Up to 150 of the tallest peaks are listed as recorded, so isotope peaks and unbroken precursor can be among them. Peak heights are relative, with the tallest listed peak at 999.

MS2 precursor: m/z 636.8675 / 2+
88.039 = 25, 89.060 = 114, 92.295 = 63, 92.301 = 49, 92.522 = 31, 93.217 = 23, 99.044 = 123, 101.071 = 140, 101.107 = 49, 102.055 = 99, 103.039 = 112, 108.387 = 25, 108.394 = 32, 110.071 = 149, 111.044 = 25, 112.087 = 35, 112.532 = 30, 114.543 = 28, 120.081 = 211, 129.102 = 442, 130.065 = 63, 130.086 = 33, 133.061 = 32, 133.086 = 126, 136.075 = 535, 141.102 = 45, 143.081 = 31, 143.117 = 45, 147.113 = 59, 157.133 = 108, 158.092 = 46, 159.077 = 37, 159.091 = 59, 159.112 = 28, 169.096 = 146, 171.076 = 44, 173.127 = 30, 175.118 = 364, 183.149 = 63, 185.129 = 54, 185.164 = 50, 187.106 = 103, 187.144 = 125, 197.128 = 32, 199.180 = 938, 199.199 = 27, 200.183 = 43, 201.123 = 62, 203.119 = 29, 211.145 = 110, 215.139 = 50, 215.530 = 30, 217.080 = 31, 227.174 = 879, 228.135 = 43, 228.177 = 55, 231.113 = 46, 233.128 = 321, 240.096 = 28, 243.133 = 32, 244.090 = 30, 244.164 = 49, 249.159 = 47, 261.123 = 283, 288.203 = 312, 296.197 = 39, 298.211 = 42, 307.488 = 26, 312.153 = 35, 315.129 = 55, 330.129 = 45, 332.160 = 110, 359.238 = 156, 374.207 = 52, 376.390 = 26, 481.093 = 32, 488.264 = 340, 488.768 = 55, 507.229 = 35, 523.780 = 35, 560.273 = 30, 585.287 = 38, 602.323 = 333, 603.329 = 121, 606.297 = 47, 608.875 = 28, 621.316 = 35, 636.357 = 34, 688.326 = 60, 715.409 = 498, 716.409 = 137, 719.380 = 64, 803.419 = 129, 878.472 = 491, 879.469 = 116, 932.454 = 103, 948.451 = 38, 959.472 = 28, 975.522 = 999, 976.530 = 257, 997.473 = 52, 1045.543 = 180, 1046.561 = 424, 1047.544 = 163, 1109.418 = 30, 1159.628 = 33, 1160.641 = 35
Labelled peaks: {"102.06": "imm. E", "112.09": "imm. R-NH3", "136.08": "imm. Y", "141.10": "internal AP-CO", "157.13": "internal LA-CO", "158.09": "y1-NH3+", "169.10": "internal AP", "175.12": "y1+", "185.13": "internal LA", "199.18": "a2+", "200.18": "a2+ isotope", "227.17": "b2+", "228.14": "internal IN", "228.18": "b2+ isotope", "233.13": "internal PY-CO", "244.09": "internal NE", "261.12": "internal PY", "288.20": "y2+", "298.21": "b3+", "315.13": "internal NEA", "332.16": "internal APY", "359.24": "y3+", "374.21": "internal PYI", "488.26": "y8++", "488.77": "y8++ isotope", "523.78": "y9++", "602.32": "y5+", "603.33": "y5+ isotope", "688.33": "internal PYINEA", "715.41": "y6+", "716.41": "y6+ isotope", "878.47": "y7+", "879.47": "y7+ isotope", "975.52": "y8+", "976.53": "y8+ isotope", "1046.56": "y9+"}
Possible sequences: {"ILAPYINEAIR": 0.99}
Mods: none
Chemical formula: C59H97N15O16
Monoisotopic mass: 1271.7238 Da
Mass error: -2.6 ppm
Intensity explained: 66%
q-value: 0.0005
Observed mass: 1271.720 Da
Probably co-isolated: QFDYLVNSMR (2+, m/z 636.81): y4+ 507.23, y5+ 606.30, y6+ 719.38, y8+ 997.47

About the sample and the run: Protease: trypsin. Dissociation method: HCD.